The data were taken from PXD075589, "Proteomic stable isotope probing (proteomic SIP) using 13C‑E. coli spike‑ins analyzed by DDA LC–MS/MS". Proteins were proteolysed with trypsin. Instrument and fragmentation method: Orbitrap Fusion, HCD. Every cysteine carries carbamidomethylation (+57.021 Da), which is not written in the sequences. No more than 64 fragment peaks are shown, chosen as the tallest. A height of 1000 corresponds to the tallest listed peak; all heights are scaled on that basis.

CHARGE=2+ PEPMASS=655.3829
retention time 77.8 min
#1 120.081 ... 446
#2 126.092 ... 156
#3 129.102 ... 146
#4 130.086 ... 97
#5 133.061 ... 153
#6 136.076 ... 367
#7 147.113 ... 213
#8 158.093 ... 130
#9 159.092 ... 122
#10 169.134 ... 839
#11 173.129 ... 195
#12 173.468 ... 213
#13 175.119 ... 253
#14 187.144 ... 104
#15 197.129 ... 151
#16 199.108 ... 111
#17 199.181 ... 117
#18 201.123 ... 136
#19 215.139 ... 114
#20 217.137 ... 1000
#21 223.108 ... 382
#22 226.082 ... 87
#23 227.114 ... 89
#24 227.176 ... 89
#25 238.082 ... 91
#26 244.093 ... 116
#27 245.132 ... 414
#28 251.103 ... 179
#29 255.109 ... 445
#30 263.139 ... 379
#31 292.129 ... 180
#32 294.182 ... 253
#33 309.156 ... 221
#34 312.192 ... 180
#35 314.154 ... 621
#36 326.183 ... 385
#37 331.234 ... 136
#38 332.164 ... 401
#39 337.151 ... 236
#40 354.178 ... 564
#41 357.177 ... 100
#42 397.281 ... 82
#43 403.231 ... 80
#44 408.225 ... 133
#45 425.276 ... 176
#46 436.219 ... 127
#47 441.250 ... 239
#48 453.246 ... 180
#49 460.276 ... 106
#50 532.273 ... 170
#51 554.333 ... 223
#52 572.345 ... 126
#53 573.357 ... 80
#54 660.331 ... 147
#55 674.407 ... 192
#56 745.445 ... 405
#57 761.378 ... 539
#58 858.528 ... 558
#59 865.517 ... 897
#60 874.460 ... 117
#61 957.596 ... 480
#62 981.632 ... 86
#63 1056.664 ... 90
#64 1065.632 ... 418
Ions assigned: 147.113 y1, 294.182 y2, 441.250 y3, 554.333 y4, 865.517 y7, 1065.632 y9, 245.132 b2, 332.164 b3, 129.102 y1-H2O, 130.086 y1-NH3, 314.154 b3-H2O, 217.137 a2, 312.192 int IPT, 408.225 int LFF, 425.276 int IPTI, 572.345 int PTILF, 120.081 imm(F)
Possible identities:
  IMSIPTILFFK	99%
Mods: none; Elemental formula: C65H104N12O14S; Theoretical neutral mass: 1308.7516 Da; Mass error: -0.2 ppm; Explained intensity: 37%; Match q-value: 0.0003; Precursor neutral mass: 1308.751 Da; Residues whose order the peaks leave open: I1-M2, P5-I7